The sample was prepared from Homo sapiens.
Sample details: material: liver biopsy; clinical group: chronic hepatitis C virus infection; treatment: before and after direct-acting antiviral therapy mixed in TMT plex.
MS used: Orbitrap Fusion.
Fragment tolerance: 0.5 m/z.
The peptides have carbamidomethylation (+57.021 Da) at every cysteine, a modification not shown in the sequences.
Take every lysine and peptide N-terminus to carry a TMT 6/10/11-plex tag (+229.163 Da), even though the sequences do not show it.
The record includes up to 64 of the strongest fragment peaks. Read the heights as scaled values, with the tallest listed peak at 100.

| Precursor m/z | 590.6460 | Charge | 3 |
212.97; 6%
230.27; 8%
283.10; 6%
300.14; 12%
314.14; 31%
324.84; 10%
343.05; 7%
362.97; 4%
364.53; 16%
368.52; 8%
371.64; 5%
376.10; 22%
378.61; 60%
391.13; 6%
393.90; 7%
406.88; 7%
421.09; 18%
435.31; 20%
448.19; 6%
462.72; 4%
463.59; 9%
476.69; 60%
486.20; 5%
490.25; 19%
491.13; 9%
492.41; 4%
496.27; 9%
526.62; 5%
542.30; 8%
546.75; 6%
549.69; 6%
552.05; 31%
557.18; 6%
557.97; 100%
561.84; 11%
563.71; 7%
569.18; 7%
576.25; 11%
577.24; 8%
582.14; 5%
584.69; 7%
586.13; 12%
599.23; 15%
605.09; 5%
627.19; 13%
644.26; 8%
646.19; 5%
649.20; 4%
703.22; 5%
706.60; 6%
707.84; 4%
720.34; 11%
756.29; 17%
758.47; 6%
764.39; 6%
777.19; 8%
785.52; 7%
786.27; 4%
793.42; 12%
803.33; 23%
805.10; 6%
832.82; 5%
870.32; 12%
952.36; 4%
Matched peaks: 376.10 (y1), 720.34 (y4), 343.05 (b1), 490.25 (b2), 627.19 (b3), 314.14 (b3^2), 756.29 (b4), 378.61 (b4^2), 435.31 (b5^2), 703.22 (y4-17), 803.33 (y5-98), 952.36 (b6-98), 599.23 (a3), 476.69 (b6-98^2 or y9^3), 557.97 (p-98^3)
Proposed sequence: IFHELT[Phospho]QTDK (confidence 75%) or IFHELTQT[Phospho]DK (confidence 20%)
These differ only in where the modification sits.
From protein: C-1-tetrahydrofolate synthase, cytoplasmic (MTHFD1, P11586)
Species: Homo sapiens
Observed mass: 1768.916 Da